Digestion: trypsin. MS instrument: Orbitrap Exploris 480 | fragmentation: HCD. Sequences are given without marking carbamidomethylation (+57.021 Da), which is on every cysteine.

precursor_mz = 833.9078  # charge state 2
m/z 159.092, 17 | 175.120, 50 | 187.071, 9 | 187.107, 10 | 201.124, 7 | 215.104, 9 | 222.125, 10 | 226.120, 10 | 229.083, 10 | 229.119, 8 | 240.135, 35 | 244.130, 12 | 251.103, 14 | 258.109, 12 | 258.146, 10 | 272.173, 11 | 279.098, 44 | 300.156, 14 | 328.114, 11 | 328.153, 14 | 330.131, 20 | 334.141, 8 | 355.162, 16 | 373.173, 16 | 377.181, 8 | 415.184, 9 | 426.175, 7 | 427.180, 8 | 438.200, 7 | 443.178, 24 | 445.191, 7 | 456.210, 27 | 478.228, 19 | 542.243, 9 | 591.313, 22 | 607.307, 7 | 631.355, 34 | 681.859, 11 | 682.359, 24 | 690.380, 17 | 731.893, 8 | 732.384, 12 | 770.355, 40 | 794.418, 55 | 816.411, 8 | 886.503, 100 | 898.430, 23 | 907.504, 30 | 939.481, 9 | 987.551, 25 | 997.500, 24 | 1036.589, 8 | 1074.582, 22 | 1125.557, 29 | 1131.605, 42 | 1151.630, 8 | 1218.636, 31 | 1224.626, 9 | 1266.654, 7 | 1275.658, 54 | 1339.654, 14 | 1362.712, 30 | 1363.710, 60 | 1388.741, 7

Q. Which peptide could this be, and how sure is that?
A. (ac)-ADVDVQVQYTTTER
Assignment confidence: probable, 90%

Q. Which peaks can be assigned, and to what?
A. 175.120 y1, 607.307 y5, 898.430 y7, 997.500 y8, 1125.557 y9, 1224.626 y10, 1339.654 y11, 229.083 b2, 328.153 b3, 443.178 b4, 542.243 b5, 300.156 a3, 415.184 a4, 330.131 int DVD

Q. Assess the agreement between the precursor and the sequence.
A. The deviation from the calculated m/z of 833.8996 is +9.9 ppm.

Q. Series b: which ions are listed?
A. b2, b3, b4 and b5.

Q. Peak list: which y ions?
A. y1, y5, y7, y8, y9, y10 and y11.